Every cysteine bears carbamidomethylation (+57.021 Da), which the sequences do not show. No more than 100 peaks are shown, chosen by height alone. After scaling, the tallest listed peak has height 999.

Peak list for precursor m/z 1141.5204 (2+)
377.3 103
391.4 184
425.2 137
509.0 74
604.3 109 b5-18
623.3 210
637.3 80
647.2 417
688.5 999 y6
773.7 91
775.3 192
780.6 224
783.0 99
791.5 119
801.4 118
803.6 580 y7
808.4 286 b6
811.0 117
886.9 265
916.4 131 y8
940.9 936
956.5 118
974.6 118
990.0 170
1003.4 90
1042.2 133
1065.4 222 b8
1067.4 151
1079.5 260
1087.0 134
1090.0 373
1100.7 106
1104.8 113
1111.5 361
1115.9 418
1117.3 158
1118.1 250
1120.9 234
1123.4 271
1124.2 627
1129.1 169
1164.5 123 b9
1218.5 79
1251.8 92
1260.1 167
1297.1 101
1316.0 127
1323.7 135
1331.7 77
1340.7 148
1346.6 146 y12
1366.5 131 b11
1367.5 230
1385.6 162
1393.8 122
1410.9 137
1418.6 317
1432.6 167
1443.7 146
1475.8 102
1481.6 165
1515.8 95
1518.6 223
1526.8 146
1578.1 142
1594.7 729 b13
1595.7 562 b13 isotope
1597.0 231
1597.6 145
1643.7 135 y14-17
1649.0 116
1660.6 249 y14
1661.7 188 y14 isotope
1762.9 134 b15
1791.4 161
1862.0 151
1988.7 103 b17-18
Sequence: SLYEEWKEVSDIDPAEDEK
How sure: confident
PTMs: none
Elemental formula: C100H148N22O39
Theoretical neutral mass: 2281.0274 Da
Share of listed intensity explained: 30%
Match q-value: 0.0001
Measured neutral mass: 2281.026 Da

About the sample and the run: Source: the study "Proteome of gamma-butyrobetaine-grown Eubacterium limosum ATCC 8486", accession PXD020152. The biological material was derived from Eubacterium limosum. Sample details: strain: ATCC 8486; genome: CP019962.1; material: cells; treatment: gamma-butyrobetaine as growth substrate; dose: 50 mM; medium: defined anaerobic low salt medium. Proteins were cut into peptides with trypsin. What were the spectra measured on? Orbitrap Fusion. The fragment scans are low resolution (about ±0.5 m/z).